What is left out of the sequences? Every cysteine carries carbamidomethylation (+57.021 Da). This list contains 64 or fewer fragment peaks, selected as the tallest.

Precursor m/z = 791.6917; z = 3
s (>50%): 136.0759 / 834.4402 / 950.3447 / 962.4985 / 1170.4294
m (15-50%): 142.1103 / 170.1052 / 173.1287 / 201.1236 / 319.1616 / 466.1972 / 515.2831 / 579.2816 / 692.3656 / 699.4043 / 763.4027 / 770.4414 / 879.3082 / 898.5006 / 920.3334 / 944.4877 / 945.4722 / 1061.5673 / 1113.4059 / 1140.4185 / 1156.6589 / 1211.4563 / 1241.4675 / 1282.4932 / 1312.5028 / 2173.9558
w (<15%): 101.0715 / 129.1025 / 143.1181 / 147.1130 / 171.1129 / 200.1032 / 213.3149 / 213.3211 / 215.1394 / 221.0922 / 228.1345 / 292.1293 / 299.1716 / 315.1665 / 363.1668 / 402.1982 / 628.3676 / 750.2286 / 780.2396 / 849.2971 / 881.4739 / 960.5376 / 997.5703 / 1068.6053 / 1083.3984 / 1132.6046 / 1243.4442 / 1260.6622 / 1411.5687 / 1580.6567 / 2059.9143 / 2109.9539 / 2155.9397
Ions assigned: Imm-Q 101.0715, y1-H2O 129.1025, Imm-Y 136.0759, internal AV-CO 143.1181, y1 147.1130, internal AV 171.1129, a2 173.1287, internal QA 200.1032, b2 201.1236, internal YG 221.0922, internal IN 228.1345, internal AYG 292.1293, internal AVQ 299.1716, b3 315.1665, y3 319.1616, internal AYGA 363.1668, y4-CH4SO 402.1982, y4 466.1972, y5-CH4SO 515.2831, y5 579.2816, y6-CH4SO 628.3676, y6 692.3656, y7-CH4SO 699.4043, y7 763.4027, y8-CH4SO 770.4414, b7 780.2396, y8 834.4402, b8 879.3082, y9-CH4SO 898.5006, y9-H2O 944.4877, y9-NH3 945.4722, b9 950.3447, y9 962.4985, y10-CH4SO 997.5703, y10 1061.5673, y11-CH4SO 1068.6053, b10 1113.4059, y11 1132.6046, b11 1170.4294, b12 1241.4675, y13 1260.6622, b13 1312.5028, b14 1411.5687
Shortlist:
- SINPDEAVAYGAAVQAAILM[+15.9949]GDK and an iron(III) ion in place of three protons (+52.911 Da), position not fixed by the fragments (90%)

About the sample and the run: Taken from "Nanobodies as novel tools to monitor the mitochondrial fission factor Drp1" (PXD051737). In terms of species, the sample is from Homo sapiens. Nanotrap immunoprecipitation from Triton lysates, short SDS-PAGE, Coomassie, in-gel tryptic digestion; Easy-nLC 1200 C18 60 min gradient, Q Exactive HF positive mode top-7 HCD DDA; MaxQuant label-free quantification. Recorded for this sample: strain: HEK293; material: cell lysate pull-down (bound fraction); extract: nanotrap immunoprecipitation. Proteolysis was carried out with trypsin. Which instrument? Q Exactive HF. Charge deconvolution was applied to those fragments whose charge was readable.